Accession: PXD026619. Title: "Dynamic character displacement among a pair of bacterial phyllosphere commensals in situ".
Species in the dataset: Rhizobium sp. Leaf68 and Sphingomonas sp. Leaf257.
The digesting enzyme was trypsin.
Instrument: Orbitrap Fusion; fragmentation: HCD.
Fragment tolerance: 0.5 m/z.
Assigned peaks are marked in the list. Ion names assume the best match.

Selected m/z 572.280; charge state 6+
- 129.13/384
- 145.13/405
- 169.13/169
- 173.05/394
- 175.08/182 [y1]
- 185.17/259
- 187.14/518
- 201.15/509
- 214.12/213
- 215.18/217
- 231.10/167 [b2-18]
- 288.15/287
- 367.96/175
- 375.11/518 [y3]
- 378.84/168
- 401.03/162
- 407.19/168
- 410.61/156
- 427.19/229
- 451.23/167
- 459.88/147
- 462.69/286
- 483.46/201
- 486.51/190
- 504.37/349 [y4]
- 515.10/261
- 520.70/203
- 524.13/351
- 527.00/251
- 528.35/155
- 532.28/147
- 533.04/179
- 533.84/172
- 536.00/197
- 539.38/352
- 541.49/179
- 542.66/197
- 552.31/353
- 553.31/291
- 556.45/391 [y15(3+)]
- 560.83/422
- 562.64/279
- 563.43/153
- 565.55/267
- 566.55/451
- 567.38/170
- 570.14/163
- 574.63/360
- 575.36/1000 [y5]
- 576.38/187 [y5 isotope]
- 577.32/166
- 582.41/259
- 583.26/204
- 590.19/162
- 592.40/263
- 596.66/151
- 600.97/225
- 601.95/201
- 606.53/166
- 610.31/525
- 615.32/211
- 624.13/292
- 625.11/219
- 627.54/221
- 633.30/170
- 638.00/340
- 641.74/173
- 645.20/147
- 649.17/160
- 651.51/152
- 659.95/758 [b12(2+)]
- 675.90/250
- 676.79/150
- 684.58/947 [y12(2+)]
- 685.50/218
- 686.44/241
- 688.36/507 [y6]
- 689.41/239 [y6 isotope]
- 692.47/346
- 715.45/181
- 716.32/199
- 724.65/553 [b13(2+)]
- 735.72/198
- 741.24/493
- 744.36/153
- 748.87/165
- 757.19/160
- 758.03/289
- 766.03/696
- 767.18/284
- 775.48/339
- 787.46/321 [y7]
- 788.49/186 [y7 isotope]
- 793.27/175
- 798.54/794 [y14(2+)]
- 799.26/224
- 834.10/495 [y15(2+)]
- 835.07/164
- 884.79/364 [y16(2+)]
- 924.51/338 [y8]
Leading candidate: TM[Oxidation]DAFRDHGTVAETLTADIDEAKHVLAEAER
Reliability: 99%
Modified residues: oxidation on M2
Theoretical neutral mass: 3427.6314 Da
Matched intensity: 29%
Cleavages seen: 13 of 30
From protein: Transaldolase (tal, A0ABU5LTT1)
Order taken from the database: T1-A12, T14-L15, D18-I19, D20-K23, A29-E30